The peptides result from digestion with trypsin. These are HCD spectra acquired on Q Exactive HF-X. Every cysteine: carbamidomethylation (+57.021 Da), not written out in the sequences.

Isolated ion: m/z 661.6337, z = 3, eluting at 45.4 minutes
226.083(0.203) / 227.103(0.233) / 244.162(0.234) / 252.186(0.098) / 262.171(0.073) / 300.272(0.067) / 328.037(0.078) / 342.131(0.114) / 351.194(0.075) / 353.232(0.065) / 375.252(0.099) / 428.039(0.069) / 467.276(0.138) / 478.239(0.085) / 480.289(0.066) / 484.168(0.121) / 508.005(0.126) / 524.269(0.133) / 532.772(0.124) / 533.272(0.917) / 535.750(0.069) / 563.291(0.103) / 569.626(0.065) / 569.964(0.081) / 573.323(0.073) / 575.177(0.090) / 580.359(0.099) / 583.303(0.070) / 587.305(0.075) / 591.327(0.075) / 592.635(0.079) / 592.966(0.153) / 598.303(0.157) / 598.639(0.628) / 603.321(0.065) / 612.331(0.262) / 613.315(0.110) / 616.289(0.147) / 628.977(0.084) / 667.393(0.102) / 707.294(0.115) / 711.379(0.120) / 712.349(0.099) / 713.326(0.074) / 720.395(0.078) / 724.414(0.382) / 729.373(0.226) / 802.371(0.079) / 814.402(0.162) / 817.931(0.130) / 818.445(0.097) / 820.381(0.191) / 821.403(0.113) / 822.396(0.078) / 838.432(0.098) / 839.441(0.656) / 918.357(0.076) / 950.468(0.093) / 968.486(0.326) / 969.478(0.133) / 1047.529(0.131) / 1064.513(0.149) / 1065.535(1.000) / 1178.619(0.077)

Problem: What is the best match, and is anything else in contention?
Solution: S(+79.97)CSEEK(+4.03)IPEDGSLNTTK(+4.03)
Estimated confidence: 0.85
Alternatives: SCS(+79.97)EEK(+4.03)IPEDGSLNTTK(+4.03), 0.10
The peaks do not settle the modification site.

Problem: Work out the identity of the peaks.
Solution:
227.103,PE internal
252.186,y(2)
262.171,EK(+4.03) internal
328.037,b(2)
342.131,PED internal
353.232,y(3)
375.252,EK(+4.03)I internal
467.276,y(4)
524.269,y(10)-H2O^2
533.272,y(10)^2
575.177,b(5)-H3PO4
580.359,y(5)
628.977,p-H3PO4^3
667.393,y(6)
707.294,b(6)-H3PO4
720.395,y(13)^2
724.414,y(7)
820.381,b(7)-H3PO4
839.441,y(8)
918.357,b(7)
950.468,y(9)-H2O
968.486,y(9)
1047.529,y(10)-H2O
1065.535,y(10)
1178.619,y(11)

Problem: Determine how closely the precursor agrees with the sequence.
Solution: m/z calculated: 661.6337. Resulting error: +0.1 ppm.

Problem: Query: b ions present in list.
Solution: b2 and b7.

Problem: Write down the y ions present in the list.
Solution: y2, y3, y4, y5, y6, y7, y8, y9, y10, y11 and y13.